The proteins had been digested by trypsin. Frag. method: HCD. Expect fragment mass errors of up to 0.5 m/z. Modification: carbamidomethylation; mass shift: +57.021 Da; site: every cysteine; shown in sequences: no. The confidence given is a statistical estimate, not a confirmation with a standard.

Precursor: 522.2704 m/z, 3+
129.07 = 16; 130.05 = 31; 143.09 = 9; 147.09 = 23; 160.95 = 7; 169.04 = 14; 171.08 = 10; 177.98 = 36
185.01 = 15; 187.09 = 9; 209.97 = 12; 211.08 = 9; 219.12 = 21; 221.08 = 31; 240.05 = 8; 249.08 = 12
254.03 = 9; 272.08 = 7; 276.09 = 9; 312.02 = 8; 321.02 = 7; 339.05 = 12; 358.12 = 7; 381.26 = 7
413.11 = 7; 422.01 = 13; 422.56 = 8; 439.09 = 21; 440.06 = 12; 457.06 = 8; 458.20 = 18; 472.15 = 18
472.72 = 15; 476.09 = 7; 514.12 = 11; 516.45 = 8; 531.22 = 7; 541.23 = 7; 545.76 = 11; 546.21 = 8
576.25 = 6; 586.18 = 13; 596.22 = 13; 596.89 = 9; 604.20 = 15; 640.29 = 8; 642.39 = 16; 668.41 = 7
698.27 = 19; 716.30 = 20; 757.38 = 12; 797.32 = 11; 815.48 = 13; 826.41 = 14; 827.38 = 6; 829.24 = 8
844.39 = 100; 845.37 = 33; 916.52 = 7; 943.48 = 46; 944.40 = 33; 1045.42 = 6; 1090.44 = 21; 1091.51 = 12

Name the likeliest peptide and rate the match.
QGSTTFVSDRPLEK
P(correct): 0.99
Also possible: none close

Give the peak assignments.
147.09 [y1] | 276.09 [y2] | 642.39 [y5] | 757.38 [y6] | 844.39 [y7] | 422.56 [y7^2] | 943.48 [y8] | 472.15 [y8^2] | 1090.44 [y9] | 545.76 [y9^2] | 596.22 [y10^2] | 129.07 [y1-H2O] | 130.05 [y1-NH3] | 826.41 [y7-H2O] | 169.04 [b2-NH3] | 458.20 [b5-NH3] | 604.20 [b6-H2O] | 531.22 [b10-H2O^2] | 516.45 [parent-H2O^3] | 845.37 [y7 iso1] | 944.40 [y8 iso1] | 1091.51 [y9 iso1]

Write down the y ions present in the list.
y1, y2, y5, y6, y7, y8, y9 and y10.

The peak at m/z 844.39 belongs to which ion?
Assignment for m/z 844.39: y7, i.e. the last 7 residues (SDRPLEK), charge 1+.